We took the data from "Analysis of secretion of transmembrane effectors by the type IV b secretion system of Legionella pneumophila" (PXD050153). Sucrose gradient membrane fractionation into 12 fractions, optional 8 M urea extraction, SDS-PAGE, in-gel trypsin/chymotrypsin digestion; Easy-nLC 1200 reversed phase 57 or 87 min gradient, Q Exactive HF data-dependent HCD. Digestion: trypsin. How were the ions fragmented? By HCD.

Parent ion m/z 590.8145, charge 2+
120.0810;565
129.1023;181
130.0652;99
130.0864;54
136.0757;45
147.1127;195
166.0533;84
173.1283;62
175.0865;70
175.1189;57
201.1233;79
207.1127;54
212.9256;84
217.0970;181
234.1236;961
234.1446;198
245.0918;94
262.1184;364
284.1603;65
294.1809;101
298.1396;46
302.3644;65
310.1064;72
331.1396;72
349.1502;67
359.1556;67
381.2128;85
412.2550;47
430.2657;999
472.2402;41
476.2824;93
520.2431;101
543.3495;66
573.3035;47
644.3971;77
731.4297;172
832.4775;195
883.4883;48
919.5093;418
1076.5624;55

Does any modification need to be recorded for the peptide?
No, none.

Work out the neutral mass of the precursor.
A neutral mass of 1179.614 Da follows from (m/z − 1.00728) × 2.

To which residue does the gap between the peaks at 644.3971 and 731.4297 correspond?
A gap of 87.0326 fits serine (S), residue mass 87.0320.

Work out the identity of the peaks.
{"147.11": "y1", "234.14": "y2", "430.27": "y4", "543.35": "y5", "644.40": "y6", "731.43": "y7", "832.48": "y8", "919.51": "y9", "262.12": "b2", "349.15": "b3", "129.10": "y1-H2O", "130.09": "y1-NH3", "412.26": "y4-H2O", "245.09": "b2-NH3", "331.14": "b3-H2O", "234.12": "a2", "284.16": "int PVS", "120.08": "Imm-F"}

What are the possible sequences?
NFSTSTIPVSK [secure, 99%]

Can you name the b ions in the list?
b2 and b3.

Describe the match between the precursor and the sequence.
The theoretical value, m/z 590.8141, yields a relative error of +0.8 ppm.